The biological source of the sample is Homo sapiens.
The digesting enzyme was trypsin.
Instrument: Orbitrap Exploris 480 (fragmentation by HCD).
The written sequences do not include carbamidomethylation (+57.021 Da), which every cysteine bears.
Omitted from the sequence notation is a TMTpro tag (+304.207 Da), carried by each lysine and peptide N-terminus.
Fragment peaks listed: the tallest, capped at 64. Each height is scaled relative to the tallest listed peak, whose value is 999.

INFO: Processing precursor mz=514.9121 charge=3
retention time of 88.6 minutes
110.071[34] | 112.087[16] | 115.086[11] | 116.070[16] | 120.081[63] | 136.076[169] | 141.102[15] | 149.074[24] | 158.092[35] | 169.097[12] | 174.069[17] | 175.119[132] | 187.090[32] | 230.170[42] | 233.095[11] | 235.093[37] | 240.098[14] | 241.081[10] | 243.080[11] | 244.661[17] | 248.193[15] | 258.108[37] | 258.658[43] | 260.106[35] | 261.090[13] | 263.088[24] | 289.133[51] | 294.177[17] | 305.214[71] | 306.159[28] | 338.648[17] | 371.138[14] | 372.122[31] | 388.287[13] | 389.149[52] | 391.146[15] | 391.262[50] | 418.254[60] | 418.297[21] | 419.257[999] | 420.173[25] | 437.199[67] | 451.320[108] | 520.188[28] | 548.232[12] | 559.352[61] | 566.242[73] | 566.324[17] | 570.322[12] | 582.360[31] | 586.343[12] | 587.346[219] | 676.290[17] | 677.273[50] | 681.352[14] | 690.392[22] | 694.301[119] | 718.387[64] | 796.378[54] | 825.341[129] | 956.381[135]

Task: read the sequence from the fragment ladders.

Converting the precursor at m/z 514.9121 (3+) to neutral mass gives 1541.714 Da.

The y ions, taken from the C-terminus, build up from water plus a proton (19.018):
y1 175.119: +156.101 = R
y2 306.159: +131.040 = M
y3 437.199: +131.040 = M
y4 566.242: +129.043 = E
y5 694.301: +128.059 = Q
y6 825.341: +131.040 = M
y7 956.381: +131.040 = M
From: last y ion; to: whole peptide (MH+); difference: 586.34 = an unassigned stretch

b series, N-terminal end first, starting from the mass of a proton (1.007):
b1 419.257: +418.250 = N with the terminal +304.21
b3 587.346: +168.089 = a gap, perhaps A + P
b4 718.387: +131.041 = M

Together the steps give N(168.089 Da)MMQEMMR, with each open stretch written as its mass.

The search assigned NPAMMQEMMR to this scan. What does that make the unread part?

- PA: calculated 168.090, observed 168.089
Calculated mass 1541.715 Da; observed 1541.714 Da.

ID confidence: 99%
Annotated peaks: 175.119 (y1 +R) | 306.159 (y2 +M) | 437.199 (y3 +M) | 566.242 (y4 +E) | 694.301 (y5 +Q) | 825.341 (y6 +M) | 956.381 (y7 +M) | 419.257 (b1 +N) | 587.346 (b3 +PA) | 718.387 (b4 +M) | 158.092 (y1-17) | 289.133 (y2-17) | 420.173 (y3-17) | 548.232 (y4-18) | 676.290 (y5-18) | 677.273 (y5-17) | 338.648 (y5-18^2+) | 570.322 (b3-17) | 391.262 (a1) | 559.352 (a3) | 690.392 (a4) | 141.102 (int. PA-28) | 169.097 (int. PA) | 233.095 (int. EM-28) | 235.093 (int. MM-28) | 240.098 (int. QE-18) | 243.080 (int. EM-18) | 258.108 (int. QE) | 260.106 (int. MQ) | 261.090 (int. EM) | 263.088 (int. MM) | 371.138 (int. MQE-18) | 389.149 (int. MQE) | 391.146 (int. MMQ) | 520.188 (int. MMQE) | 112.087 (R-17 immonium) | 305.214 (whole tag)